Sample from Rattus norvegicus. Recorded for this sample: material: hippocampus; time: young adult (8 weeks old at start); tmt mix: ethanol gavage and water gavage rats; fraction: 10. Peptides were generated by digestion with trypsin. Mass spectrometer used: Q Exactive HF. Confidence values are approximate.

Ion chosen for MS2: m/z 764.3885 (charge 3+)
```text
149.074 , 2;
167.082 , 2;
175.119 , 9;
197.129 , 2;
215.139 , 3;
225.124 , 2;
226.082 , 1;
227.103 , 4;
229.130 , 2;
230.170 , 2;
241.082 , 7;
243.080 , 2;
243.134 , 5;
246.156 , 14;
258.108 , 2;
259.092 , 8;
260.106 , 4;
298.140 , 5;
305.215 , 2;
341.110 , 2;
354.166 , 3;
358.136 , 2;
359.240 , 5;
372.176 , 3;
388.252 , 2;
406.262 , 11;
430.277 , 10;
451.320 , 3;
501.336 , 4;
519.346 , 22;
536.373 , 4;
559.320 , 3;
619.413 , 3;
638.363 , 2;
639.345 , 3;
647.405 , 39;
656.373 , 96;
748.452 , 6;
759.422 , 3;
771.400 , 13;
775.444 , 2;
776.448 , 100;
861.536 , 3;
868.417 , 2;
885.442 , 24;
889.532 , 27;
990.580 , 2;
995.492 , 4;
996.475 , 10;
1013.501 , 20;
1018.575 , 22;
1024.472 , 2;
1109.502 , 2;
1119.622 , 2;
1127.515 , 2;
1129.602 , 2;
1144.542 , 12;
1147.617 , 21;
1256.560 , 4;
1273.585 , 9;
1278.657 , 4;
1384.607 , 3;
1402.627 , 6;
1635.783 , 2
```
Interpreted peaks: y1 = 175.119; internal-EL-CO = 215.139; internal-EL-H2O = 225.124; internal-PE = 227.103; y2-NH3 = 229.130; internal-EE-H2O = 241.082; internal-EL = 243.134; y2 = 246.156; internal-QE = 258.108; internal-EE = 259.092; internal-MQ = 260.106; internal-PEA = 298.140; intact tag = 305.215; internal-ELE-H2O = 354.166; internal-QND = 358.136; y3 = 359.240; internal-ELE = 372.176; b1 = 406.262; y4 = 430.277; b2-H2O = 501.336; b2 = 519.346; y5 = 559.320; a3 = 619.413; y6-H2O = 638.363; y6-NH3 = 639.345; b3 = 647.405; y6 = 656.373; a4 = 748.452; b4-NH3 = 759.422; y7 = 771.400; b4 = 776.448; a5 = 861.536; y8-NH3 = 868.417; y8 = 885.442; b5 = 889.532; a6 = 990.580; y9-H2O = 995.492; y9-NH3 = 996.475; y9 = 1013.501; b6 = 1018.575; a7 = 1119.622; y10-NH3 = 1127.515; b7-H2O = 1129.602; y10 = 1144.542; b7 = 1147.617; y11-NH3 = 1256.560; y11 = 1273.585; b8 = 1278.657; y12-H2O = 1384.607; y12 = 1402.627; b11 = 1635.783
Peptide: [TMTpro]-TLQELEEMQNDPEAIAR
How sure: firm
Alternatives: none in contention
Precursor mass error: +0.0 ppm
Bond coverage: 16 of 16
Source protein: Vacuolar protein sorting 37C (Yeast) (Predicted) (Vps37c, M0R461)
Taxon: Rattus norvegicus
Neutral mass: 2290.144 Da
Stretches of unproven order: none